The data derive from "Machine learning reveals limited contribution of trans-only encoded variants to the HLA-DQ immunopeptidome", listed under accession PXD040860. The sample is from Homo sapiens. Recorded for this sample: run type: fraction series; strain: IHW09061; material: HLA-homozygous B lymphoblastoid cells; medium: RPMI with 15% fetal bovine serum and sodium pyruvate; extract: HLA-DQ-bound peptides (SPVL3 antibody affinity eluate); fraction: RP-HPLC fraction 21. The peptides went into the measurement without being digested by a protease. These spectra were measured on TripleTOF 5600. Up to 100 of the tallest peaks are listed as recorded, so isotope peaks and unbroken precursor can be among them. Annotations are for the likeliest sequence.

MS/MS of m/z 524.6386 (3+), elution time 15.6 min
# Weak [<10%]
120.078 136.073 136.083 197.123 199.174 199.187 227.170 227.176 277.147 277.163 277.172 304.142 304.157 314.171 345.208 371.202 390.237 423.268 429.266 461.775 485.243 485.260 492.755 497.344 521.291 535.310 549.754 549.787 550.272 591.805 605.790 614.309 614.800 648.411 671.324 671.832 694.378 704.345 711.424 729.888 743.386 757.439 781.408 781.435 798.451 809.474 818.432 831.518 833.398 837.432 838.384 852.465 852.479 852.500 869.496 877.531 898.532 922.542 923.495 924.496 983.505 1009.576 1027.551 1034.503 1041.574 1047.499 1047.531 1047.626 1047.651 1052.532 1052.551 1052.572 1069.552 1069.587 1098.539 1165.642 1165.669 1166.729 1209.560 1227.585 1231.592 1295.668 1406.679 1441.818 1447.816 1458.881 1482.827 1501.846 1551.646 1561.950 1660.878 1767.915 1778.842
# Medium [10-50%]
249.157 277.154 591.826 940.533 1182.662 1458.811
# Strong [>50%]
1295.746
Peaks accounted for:
798.451: y6
869.496: y7 +A
940.533: y8 +A
1069.587: y9 +E
1182.662: y10 +L
591.826: y10^2
1295.746: y11 +I
1458.811: y12 +Y
729.888: y12^2
277.154: b2 +IY
390.237: b3 +I
781.435: y6-17
852.479: y7-17
922.542: y8-18
923.495: y8-17
461.775: y8-18^2
1052.551: y9-17
1165.642: y10-17
1441.818: y12-17
1009.576: b9-18
249.157: a2
227.176: int(IL)
314.171: int(LEA)
136.073: Imm-Y
924.496: y8-17 isotope
Sequences that fit:
1. IYILEAAPRQRIE, probability 0.99
Mods: none
Chemical formula: C71H118N20O20
Precursor mass error: +6.9 ppm
Explained intensity: 70%
Bonds covered: 7 of 12
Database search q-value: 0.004
Source protein: Neuropilin and tolloid-like protein 2 (NETO2, Q8NC67)
Position in protein: 73-85
Species: Homo sapiens
Stretches of unproven order: P8-E13